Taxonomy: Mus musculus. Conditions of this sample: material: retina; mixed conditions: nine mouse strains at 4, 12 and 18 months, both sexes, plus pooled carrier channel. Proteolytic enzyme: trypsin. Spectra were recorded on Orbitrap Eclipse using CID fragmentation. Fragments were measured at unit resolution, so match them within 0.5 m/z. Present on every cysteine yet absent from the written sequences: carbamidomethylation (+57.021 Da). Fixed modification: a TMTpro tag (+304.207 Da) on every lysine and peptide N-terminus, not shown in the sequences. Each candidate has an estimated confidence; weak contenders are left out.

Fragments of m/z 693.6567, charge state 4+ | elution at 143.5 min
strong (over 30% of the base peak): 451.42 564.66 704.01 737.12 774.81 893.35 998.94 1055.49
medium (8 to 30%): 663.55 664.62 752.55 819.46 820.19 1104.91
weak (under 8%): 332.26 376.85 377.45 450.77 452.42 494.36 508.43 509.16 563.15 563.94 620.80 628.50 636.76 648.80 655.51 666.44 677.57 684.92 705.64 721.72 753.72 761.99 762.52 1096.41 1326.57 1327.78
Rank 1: GMLDPLEVHLLDFPNIVIK 99%
Modified residues: only the fixed ones
Molecular formula: C117[13C]14H213N25[15N]4O33S
Monoisotopic mass: 2770.5952 Da
Mass error: +0.9 ppm
Intensity explained: 52%
Backbone bonds with an ion: 9 of 18
Protein's organism: Mus musculus
Order not shown by the fragments: G1-D4, P5-L10, P14-N15
Fragment matches: {"451.42": "y1", "452.42": "y1 M+1", "564.66": "y2", "663.55": "y3", "705.64": "b10^2", "721.72": "b4", "761.99": "b11^2", "819.46": "b12^2", "893.35": "b13^2", "998.94": "b15^2", "1055.49": "b16^2", "1104.91": "b17^2"}